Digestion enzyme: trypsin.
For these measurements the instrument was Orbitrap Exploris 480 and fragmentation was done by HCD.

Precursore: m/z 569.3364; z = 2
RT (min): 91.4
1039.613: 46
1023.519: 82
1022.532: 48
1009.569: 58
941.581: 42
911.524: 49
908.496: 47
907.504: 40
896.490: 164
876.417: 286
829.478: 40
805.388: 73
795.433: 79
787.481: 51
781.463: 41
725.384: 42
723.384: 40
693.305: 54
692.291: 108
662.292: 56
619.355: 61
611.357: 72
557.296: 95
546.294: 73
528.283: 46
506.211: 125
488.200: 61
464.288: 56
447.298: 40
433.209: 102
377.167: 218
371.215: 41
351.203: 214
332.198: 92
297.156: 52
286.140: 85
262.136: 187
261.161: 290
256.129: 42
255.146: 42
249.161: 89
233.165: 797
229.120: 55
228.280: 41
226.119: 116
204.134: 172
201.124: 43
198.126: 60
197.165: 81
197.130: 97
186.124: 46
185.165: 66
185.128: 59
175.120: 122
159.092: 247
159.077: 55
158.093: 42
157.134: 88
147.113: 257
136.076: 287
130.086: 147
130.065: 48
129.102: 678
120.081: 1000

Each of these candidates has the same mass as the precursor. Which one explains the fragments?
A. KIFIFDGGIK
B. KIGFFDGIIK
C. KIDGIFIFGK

It is C, KIDGIFIFGK. b and y ions matched in the spectrum: 3 for A, 3 for B and 9 for C.

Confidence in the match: firm
Interpreted peaks:
120.081: imm. F
129.102: y1-H2O
130.086: y1-NH3
147.113: y1
186.124: y2-H2O
204.134: y2
286.140: internal IDG
351.203: y3
433.209: internal DGIF
464.288: y4
611.357: y5
781.463: y7
787.481: b7
896.490: y8
1009.569: y9